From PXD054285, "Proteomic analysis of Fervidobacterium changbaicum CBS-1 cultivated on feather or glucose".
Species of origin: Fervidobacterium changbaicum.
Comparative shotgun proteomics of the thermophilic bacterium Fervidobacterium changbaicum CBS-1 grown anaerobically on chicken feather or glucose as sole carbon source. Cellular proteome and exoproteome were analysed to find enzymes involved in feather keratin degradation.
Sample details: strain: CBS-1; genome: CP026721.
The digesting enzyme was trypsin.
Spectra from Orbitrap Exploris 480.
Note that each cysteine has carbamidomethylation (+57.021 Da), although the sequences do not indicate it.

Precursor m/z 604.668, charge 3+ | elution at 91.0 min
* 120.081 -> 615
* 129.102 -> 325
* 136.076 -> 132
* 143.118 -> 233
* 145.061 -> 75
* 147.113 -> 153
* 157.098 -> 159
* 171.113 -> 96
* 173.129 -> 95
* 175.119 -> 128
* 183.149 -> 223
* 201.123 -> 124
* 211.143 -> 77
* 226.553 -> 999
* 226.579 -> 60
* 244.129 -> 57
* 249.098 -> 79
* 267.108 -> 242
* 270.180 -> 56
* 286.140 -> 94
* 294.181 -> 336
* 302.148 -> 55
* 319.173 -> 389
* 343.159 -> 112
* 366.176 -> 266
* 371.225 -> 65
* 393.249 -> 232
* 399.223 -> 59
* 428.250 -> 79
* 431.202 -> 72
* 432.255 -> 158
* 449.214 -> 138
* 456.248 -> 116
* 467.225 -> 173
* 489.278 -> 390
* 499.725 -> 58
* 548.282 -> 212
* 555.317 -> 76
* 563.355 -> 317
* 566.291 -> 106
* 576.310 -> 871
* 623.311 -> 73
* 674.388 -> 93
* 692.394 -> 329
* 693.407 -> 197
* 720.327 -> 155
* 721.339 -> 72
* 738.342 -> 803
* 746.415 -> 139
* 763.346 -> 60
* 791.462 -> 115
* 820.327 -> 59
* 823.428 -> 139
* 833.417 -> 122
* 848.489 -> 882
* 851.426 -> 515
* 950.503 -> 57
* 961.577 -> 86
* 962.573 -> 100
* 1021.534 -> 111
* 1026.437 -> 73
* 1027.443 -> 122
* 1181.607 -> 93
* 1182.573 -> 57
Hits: {"EHVTVGDIIGVEGIVFK": "99%"}
Modifications: none
Backbone bonds with an ion: 14 of 16
Protein: Lysine--tRNA ligase (lysS, A0AAE6CDX0)
Neutral mass: 1810.982 Da
What each peak is: F immonium 120.081; y(1)-H2O 129.102; internal-IG-CO 143.118; y(1) 147.113; internal-VG 157.098; internal-IG 171.113; internal-VT-CO 173.129; internal-VT 201.123; b(2)-H2O 249.098; b(2) 267.108; internal-IGV 270.180; internal-GDI 286.140; y(2) 294.181; internal-GVEG 343.159; b(3) 366.176; y(3) 393.249; internal-GDII 399.223; b(4)-H2O 449.214; b(4) 467.225; b(5)-H2O 548.282; y(5) 563.355; b(5) 566.291; b(6) 623.311; y(6)-H2O 674.388; y(6) 692.394; b(7)-H2O 720.327; b(7) 738.342; y(7) 791.462; a(8) 823.428; b(8)-H2O 833.417; y(8) 848.489; b(8) 851.426; y(9) 961.577; y(9) M+1 962.573; b(10) 1021.534